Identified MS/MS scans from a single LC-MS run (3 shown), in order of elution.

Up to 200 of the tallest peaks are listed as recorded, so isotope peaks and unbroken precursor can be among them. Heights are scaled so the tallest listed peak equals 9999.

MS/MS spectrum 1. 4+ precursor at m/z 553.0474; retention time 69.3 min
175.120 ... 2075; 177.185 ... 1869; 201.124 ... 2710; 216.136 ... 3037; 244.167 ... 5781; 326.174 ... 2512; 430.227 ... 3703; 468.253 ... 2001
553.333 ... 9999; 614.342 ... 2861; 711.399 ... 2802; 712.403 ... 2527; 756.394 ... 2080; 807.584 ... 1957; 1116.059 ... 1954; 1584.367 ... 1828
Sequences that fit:
* SKPLDQSVEDLSKAPPSSVPK (0.90)
Monoisotopic mass: 2208.1638 Da
Intensity explained: 49%
Taxon: Mus musculus
What each peak is: y2 = 244.167, y6 = 614.342, y7 = 711.399, b2 = 216.136, b7 = 756.394, b6-H2O 2+ = 326.174, LS internal = 201.124, y7 M+1 = 712.403

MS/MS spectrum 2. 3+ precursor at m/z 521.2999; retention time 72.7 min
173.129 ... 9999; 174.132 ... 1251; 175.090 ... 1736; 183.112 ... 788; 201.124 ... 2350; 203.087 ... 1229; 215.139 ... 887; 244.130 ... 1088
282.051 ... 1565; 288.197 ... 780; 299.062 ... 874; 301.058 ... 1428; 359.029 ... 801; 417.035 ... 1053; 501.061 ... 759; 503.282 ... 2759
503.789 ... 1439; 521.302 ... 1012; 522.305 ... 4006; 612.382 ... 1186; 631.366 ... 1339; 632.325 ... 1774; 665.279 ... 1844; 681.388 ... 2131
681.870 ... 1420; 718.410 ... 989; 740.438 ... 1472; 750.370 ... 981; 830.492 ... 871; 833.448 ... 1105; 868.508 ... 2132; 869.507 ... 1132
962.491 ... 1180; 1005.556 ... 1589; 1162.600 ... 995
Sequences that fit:
* SLTAAIHQQLVQPR (0.90)
Monoisotopic mass: 1560.8736 Da
Intensity explained: 50%
Taxon: Mus musculus
What each peak is: y5 = 612.382, y6 = 740.438, y7 = 868.508, y8 = 1005.556, y8 2+ = 503.282, y12 2+ = 681.388, b2 = 201.124, b2-H2O = 183.112, a2 = 173.129, LT internal = 215.139, TAA internal = 244.130, a2 M+1 = 174.132, y7 M+1 = 869.507

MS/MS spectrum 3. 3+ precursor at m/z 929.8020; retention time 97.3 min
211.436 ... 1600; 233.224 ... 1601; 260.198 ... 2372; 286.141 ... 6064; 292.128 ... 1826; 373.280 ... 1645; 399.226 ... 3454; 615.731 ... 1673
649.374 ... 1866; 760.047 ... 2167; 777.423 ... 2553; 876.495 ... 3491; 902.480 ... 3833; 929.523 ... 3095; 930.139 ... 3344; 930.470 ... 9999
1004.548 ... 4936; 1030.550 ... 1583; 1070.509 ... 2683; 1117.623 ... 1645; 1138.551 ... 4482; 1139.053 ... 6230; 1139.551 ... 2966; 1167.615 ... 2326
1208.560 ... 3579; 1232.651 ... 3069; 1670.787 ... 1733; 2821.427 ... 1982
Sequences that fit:
* GEVLIHQVQYQEMDSKADDLDLLK (0.99)
Monoisotopic mass: 2786.3797 Da
Intensity explained: 62%
Taxon: Mus musculus
What each peak is: y2 = 260.198, y3 = 373.280, y8 = 902.480, y10 = 1117.623, y11 = 1232.651, y19 2+ = 1138.551, b3 = 286.141, b4 = 399.226, b6 = 649.374, b7 = 777.423, b8 = 876.495, b9 = 1004.548, b10 = 1167.615, b14 = 1670.787, QY internal = 292.128, y19 2+ M+1 = 1139.053, y19 2+ M+2 = 1139.551

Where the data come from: The biological material was derived from Mus musculus. Cleaved with trypsin. The fragmentation method was HCD, and the measurements were made on Orbitrap Exploris 480.